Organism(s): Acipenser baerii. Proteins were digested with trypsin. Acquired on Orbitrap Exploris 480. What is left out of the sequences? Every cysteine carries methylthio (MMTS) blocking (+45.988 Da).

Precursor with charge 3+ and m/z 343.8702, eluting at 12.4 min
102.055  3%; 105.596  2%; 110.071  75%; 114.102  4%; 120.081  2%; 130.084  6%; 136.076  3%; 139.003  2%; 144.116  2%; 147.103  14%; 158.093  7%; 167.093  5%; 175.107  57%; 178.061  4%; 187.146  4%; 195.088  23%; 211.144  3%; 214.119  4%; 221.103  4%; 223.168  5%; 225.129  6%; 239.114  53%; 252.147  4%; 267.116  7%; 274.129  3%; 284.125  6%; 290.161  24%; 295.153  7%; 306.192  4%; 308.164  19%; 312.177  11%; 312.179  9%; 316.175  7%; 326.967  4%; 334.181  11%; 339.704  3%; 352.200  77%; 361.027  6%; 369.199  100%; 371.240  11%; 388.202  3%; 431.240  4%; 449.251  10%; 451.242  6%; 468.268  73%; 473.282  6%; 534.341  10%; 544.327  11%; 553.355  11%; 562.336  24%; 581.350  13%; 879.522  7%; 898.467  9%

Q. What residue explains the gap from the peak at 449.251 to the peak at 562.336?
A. Gap: 113.085 | Match: leucine or isoleucine (L/I) | Residue mass: 113.084

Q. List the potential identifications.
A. HTLPLVGHR
Certainty: 0.99

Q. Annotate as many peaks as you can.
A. H immonium 110.071; y1-NH3 158.093; GH-CO internal 167.093; GH internal 195.088; LP internal 211.144; b2-H2O 221.103; b4(2+) 225.129; b2 239.114; y2-NH3 295.153; y2 312.177; y6(2+) 339.704; b3 352.200; y3 369.199; b4-H2O 431.240; b4 449.251; y4-NH3 451.242; y4 468.268; a5 534.341; b5-H2O 544.327; b5 562.336; y5 581.350

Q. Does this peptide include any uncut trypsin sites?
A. None.

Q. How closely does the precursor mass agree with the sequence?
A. The calculated value is m/z 343.8699, and the resulting error is +0.8 ppm.

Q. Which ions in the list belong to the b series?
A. b2, b3, b4 and b5.